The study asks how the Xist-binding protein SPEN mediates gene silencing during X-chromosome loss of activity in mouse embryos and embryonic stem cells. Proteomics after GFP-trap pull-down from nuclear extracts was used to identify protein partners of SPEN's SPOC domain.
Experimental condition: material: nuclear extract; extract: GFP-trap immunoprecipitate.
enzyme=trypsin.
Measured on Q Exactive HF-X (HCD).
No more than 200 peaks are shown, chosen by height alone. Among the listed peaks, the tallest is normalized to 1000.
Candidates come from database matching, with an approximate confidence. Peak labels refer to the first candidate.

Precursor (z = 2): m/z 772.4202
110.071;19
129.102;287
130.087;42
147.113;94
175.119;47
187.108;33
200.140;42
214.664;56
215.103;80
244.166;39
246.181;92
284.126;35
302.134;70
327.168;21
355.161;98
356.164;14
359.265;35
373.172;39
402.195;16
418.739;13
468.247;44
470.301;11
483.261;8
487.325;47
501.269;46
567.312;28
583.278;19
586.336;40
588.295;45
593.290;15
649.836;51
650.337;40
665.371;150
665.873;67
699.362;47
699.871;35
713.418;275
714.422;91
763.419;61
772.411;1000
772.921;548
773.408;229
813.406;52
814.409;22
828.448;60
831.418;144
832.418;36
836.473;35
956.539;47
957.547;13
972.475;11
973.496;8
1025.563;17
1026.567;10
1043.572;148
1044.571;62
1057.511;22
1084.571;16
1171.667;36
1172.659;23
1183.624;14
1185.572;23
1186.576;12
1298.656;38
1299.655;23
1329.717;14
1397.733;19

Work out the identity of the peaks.
129.102 y1-H2O, 130.087 y1-NH3, 147.113 y1, 187.108 a2, 200.140 int AK, 215.103 b2, 246.181 y2, 284.126 b3-H2O, 302.134 b3, 355.161 b4-H2O, 356.164 b4-H2O iso1, 359.265 y3, 373.172 b4, 402.195 int DSAK, 468.247 int PEQL, 470.301 y4-NH3, 483.261 b5-H2O, 487.325 y4, 501.269 b5, 567.312 int PEQLV, 586.336 y10++, 588.295 b6, 593.290 b11++, 649.836 b12++, 650.337 b12++ iso1, 665.371 y12++, 665.873 y12++ iso1, 699.362 b13++, 713.418 y6, 714.422 y6 iso1, 763.419 precursor-H2O++, 813.406 b8-H2O, 814.409 b8-H2O iso1, 828.448 y7, 831.418 b8, 832.418 b8 iso1, 956.539 y8, 957.547 y8 iso1, 1025.563 y9-H2O, 1026.567 y9-H2O iso1, 1043.572 y9, 1044.571 y9 iso1, 1057.511 b10, 1171.667 y10, 1185.572 b11, 1186.576 b11 iso1, 1298.656 b12, 1299.655 b12 iso1, 1397.733 b13

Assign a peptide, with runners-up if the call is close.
{"VDSAKSKDPEQLVK": "99%"}

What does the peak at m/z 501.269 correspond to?
The signal at m/z 501.269 is annotated b5: the first 5 residues (VDSAK), charge 1+.